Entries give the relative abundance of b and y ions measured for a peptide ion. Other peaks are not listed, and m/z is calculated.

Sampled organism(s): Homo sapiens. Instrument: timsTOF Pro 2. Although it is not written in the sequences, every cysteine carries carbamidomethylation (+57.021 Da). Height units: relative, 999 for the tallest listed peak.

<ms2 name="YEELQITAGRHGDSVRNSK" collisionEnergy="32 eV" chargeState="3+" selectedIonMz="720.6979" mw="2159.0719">
<moz>999.497 999.012 948.467 934.490 906.953 877.430 869.969 862.438 813.427 779.368 776.383 749.398 692.856 690.389 678.339 663.298 649.828 642.332 606.813 581.299 578.302 535.240 504.289 500.252 422.156 293.113</moz>
<height>494 447 182 437 367 373 293 232 710 235 246 999 632 424 568 262 508 484 622 296 471 326 313 478 629 521</height>
<ion>"y9" "y18++" "b8" "y17++" "b16++" "b7" "y16++" "y8" "y15++" "b14++" "b6" "y14++" "y13++" "y6" "b12++" "b5" "b11++" "y12++" "y11++" "b10++" "y10++" "b4" "y4" "y9++" "b3" "b2"</ion>
</ms2>

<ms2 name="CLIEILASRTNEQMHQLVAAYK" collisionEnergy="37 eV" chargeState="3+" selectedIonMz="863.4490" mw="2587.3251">
<moz>1214.655 1158.112 1140.085 1101.570 1060.561 1037.049 980.507 929.520 923.965 898.943 830.413 742.417 716.356 700.864 659.335 594.813 579.321 516.249 452.250 387.206</moz>
<height>686 638 374 680 362 257 650 343 478 509 564 257 490 527 533 925 472 999 423 754</height>
<ion>"y21++" "y20++" "b20++" "y19++" "y9" "y18++" "y17++" "y8" "y16++" "b15++" "b14++" "b6" "y12++" "b12++" "y11++" "y10++" "b10++" "b4" "y4" "b3"</ion>
</ms2>

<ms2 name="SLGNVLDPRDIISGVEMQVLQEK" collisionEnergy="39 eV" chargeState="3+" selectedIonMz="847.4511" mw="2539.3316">
<moz>1360.714 1293.716 1247.630 1197.620 1180.632 1170.615 1133.099 1103.577 1085.083 1067.548 1035.549 1012.528 1004.508 979.007 921.493 875.466 833.444 768.923 744.425 719.388 699.367 647.362 616.366 590.820 584.340 580.803 534.278 517.298 471.256 438.236 404.214 372.188</moz>
<height>280 215 248 353 410 296 268 260 280 390 686 325 276 130 443 516 268 483 272 418 203 483 370 999 333 617 430 276 276 256 374 122</height>
<ion>"y12" "b12" "y11" "b22++" "b11" "y21++" "b21++" "y9" "y19++" "b10" "y18++" "b19++" "y8" "y17++" "y16++" "y7" "b16++" "b15++" "y6" "b14++" "b7" "b12++" "y5" "b11++" "b6" "y10++" "b10++" "y4" "b5" "y7++" "y3" "b4"</ion>
</ms2>

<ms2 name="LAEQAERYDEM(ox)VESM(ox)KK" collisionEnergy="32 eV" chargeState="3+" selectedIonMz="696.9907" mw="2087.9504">
<moz>1205.543 1128.491 1013.464 988.440 961.474 952.922 888.401 824.371 798.410 788.853 737.386 646.281 638.318</moz>
<height>239 811 408 603 358 999 578 126 647 559 559 722 452</height>
<ion>"b10" "y9" "y8" "y16++" "b8" "y15++" "y14++" "y13++" "b7" "y12++" "y6" "y10++" "y5"</ion>
</ms2>

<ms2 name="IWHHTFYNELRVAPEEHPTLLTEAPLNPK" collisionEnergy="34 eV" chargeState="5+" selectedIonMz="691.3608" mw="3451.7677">
<moz>1341.637 1293.741 1095.641 1011.995 982.557 869.473 834.426 822.405 780.425 768.425 749.373 639.382 568.345 471.293 437.230 358.208 284.676 244.166</moz>
<height>466 466 67 398 233 570 980 257 839 392 999 711 570 355 460 600 656 460</height>
<ion>"b10" "y12" "y10" "b16++" "y9" "y8" "b13++" "b6" "y14++" "y7" "b11++" "y6" "y5" "y4" "b3" "y3" "y5++" "y2"</ion>
</ms2>